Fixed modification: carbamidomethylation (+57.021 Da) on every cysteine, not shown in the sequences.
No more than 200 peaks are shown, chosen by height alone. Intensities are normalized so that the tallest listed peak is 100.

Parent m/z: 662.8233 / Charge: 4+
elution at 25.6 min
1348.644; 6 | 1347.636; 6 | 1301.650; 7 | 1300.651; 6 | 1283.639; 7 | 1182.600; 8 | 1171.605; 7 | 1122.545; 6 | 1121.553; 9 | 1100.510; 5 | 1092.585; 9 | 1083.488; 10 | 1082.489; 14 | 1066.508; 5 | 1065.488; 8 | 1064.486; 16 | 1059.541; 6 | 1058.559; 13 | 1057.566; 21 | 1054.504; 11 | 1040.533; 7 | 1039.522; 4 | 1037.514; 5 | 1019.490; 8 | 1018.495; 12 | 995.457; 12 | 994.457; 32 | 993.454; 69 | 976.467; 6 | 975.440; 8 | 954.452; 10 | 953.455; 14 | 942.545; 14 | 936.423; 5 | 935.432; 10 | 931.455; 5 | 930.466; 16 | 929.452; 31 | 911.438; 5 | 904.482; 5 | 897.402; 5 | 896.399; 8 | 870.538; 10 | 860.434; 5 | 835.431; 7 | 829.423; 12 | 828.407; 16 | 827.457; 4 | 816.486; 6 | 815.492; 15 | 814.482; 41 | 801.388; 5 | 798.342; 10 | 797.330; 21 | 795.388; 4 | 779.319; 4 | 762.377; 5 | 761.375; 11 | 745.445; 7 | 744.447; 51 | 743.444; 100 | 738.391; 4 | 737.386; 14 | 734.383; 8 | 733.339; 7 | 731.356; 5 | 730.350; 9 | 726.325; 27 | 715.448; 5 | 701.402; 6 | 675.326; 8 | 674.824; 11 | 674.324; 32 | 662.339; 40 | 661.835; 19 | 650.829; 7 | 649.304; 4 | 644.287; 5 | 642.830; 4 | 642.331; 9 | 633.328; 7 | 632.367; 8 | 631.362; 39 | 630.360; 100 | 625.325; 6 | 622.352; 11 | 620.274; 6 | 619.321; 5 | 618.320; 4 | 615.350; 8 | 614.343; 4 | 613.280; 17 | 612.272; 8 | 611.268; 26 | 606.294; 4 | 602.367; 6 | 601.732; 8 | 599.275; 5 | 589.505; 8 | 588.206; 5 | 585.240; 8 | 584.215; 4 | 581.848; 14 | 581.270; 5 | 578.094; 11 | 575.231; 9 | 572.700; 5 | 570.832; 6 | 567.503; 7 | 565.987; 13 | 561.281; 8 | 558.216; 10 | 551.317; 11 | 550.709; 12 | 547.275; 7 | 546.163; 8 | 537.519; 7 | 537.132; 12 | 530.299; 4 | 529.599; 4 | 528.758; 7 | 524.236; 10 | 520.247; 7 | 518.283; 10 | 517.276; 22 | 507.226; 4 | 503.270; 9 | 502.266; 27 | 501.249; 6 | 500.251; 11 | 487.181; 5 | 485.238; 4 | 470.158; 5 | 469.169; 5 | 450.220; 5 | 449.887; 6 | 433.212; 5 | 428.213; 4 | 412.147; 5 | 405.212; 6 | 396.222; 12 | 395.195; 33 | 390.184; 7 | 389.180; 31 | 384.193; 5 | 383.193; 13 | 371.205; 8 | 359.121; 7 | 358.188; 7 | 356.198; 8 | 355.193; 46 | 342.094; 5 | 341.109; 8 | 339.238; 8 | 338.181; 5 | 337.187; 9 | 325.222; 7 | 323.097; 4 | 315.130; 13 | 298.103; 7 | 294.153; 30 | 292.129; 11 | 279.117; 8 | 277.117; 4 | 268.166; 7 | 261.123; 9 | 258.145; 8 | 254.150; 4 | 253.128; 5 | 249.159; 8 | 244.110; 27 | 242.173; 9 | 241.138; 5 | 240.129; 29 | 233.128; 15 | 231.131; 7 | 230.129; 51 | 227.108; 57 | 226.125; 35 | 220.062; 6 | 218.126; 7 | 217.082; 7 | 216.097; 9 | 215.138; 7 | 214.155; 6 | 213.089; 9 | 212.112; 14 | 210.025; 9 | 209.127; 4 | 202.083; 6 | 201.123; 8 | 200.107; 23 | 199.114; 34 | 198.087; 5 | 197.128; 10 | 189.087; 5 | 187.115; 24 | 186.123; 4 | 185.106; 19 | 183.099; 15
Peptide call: KPYQLIAQDNEPEKPVADSETKM(+15.99) selected as M+1
Conf.: probable, 85%
Protein match: Excitatory amino acid transporter 1 (Slc1a3, P56564)
Species: Mus musculus
Precursor neutral mass: 2647.264 Da (M+1 peak)
What each peak is: 209.127: b2-NH3, 268.166: PVA internal, 277.117: y2-NH3, 294.153: y2, 315.130: AQD internal, 325.222: KPV internal, 341.109: DNE-H2O internal, 359.121: DNE internal, 371.205: b3-H2O, 383.193: PVAD internal, 384.193: PVAD internal isotope, 389.180: PYQ internal, 390.184: PYQ internal isotope, 395.195: y3, 405.212: YQL internal, 428.213: IAQD internal, 449.887: y12³⁺, 450.220: y12³⁺ isotope, 487.181: QDNE internal, 500.251: b4-NH3, 502.266: PYQL internal, 503.270: PYQL internal isotope, 517.276: b4, 518.283: b4 isotope, 524.236: y4, 547.275: y5-CH4SO, 551.317: PEKPV internal, 561.281: y10²⁺, 602.367: a5, 606.294: y21⁴⁺, 611.268: y5, 612.272: y5 isotope, 615.350: PYQLI internal, 622.352: PEKPVA internal, 630.360: b5, 631.362: b5 isotope, 632.367: b5 2nd isotope, 642.331: y12-CH4SO²⁺, 642.830: y12-CH4SO²⁺ isotope, 650.829: b11²⁺, 674.324: y12²⁺, 674.824: y12²⁺ isotope, 675.326: y12²⁺ 2nd isotope, 715.448: a6, 733.339: y7-CH4SO, 743.444: b6, 744.447: b6 isotope, 745.445: b6 2nd isotope, 779.319: y7-H2O, 797.330: y7, 814.482: b7, 815.492: b7 isotope, 896.399: y8, 897.402: y8 isotope, 929.452: y9-CH4SO, 942.545: b8, 975.440: y9-H2O, 993.454: y9, 994.457: y9 isotope, 995.457: y9 2nd isotope, 1040.533: b9-NH3, 1057.566: b9, 1121.553: y10, 1171.605: b10, 1283.639: b11-NH3, 1300.651: b11, 1301.650: b11 isotope, 1347.636: y12, 1348.644: y12 isotope

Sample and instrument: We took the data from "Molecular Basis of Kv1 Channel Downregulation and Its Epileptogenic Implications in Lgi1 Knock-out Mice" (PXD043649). Source species: Mus musculus. The sample: extract: anti-Kv1.2 immunoprecipitate (CHAPS-solubilised). Proteins were proteolysed with trypsin. The data come from Q Exactive.